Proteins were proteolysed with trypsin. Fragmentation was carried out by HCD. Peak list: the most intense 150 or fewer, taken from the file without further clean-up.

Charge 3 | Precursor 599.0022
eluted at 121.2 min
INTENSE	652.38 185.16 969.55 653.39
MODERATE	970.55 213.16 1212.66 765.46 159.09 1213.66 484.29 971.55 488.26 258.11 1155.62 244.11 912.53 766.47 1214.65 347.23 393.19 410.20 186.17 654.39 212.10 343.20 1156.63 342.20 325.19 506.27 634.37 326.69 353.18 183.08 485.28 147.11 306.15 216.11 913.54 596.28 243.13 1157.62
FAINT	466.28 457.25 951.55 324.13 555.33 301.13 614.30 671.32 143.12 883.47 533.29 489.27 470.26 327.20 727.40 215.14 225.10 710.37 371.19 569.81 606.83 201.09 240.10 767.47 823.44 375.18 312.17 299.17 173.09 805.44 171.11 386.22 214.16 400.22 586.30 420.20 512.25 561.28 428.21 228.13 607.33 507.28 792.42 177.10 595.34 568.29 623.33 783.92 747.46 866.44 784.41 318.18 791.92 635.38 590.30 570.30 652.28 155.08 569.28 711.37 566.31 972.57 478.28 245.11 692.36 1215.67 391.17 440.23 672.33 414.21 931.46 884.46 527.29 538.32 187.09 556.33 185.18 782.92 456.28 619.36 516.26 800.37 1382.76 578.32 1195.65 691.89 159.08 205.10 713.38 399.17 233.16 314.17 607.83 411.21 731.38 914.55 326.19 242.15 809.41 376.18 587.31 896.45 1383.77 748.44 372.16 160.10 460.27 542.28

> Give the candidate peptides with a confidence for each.
1. VIEAGLGWGFLPAHSIK	99%

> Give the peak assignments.
147.11 y1+ | 347.23 y3+ | 484.29 y4+ | 555.33 y5+ | 652.38 y6+ | 326.69 y6++ | 765.46 y7+ | 912.53 y8+ | 969.55 y9+ | 485.28 y9++ | 1155.62 y10+ | 578.32 y10++ | 1212.66 y11+ | 606.83 y11++ | 1382.76 y13+ | 691.89 y13++ | 727.40 y14++ | 791.92 y15++ | 213.16 b2+ | 342.20 b3+ | 470.26 b5+ | 883.47 b9+ | 466.28 y4-H2O+ | 634.37 y6-H2O+ | 318.18 y6-NH3++ | 747.46 y7-H2O+ | 951.55 y9-H2O+ | 569.81 y10-NH3++ | 782.92 y15-H2O++ | 185.16 a2+ | 143.12 GL-CO internal | 171.11 GL internal | 173.09 EA-CO internal | 177.10 GF-CO internal | 183.08 EA-H2O internal | 201.09 EA internal | 205.10 GF internal | 215.14 IE-CO internal | 216.11 GW-CO internal | 225.10 HS internal | 228.13 GLG internal | 240.10 EAG-H2O internal | 242.15 AGL internal | 243.13 IE internal | 244.11 GW internal | 258.11 EAG internal | 299.17 AGLG internal | 301.13 GWG internal | 306.15 PAH internal | 314.17 IEA internal | 371.19 IEAG internal | 391.17 WGF internal | 393.19 PAHS internal | 414.21 GLGW internal | 506.27 PAHSI internal | 159.09 imm W | 160.10 imm W 13C | 186.17 a2+ 13C | 214.16 b2+ 13C | 245.11 GW internal 13C | 327.20 y6++ 13C | 507.28 PAHSI internal 13C | 556.33 y5+ 13C | 570.30 y10-NH3++ 13C | 607.33 y11++ 13C | 607.83 y11++ 13C2 | 653.39 y6+ 13C | 654.39 y6+ 13C2 | 766.47 y7+ 13C | 767.47 y7+ 13C2 | 792.42 y15++ 13C | 884.46 b9+ 13C | 970.55 y9+ 13C | 971.55 y9+ 13C2 | 972.57 y9+ 13C3 | 1156.63 y10+ 13C | 1213.66 y11+ 13C | 1383.77 y13+ 13C

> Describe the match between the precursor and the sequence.
That is an error of +1.1 ppm, since the calculated m/z is 599.0016.